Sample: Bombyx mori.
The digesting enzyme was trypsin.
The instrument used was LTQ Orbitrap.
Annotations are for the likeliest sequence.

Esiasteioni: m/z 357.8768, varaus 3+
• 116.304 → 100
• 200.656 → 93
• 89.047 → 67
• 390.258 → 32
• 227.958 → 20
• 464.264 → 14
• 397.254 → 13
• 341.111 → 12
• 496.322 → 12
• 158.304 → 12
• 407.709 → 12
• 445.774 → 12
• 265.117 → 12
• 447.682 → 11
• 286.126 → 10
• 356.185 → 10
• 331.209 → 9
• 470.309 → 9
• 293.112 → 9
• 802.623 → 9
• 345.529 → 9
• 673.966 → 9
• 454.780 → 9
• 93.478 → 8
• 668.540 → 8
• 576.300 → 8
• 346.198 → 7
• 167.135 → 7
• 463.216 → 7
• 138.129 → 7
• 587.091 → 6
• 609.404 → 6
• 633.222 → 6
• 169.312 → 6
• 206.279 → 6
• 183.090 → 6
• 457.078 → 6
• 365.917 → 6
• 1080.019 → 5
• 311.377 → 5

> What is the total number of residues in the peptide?
9 residues in total.

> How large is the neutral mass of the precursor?
Multiplying (m/z − 1.00728) by 3 gives a neutral mass of 1070.609 Da.

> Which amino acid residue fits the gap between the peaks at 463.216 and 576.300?
With a residue mass of 113.084, leucine or isoleucine (L/I) matches the gap of 113.084.

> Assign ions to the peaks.
390.258 -> y7++ | 397.254 -> y3 | 496.322 -> y4 | 445.774 -> y8-H2O++ | 265.117 -> a2 | 293.112 -> b2 | 454.780 -> y8++ | 576.300 -> b5 | 463.216 -> b4 | 609.404 -> y5

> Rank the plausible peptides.
YEAVIVIHK (prob. 0.99)

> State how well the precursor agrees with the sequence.
With a calculated m/z of 357.8781, the error comes to -3.6 ppm.

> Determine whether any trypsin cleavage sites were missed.
There are none.

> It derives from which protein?
Transferrin (692564, O97158), residues 108 to 116.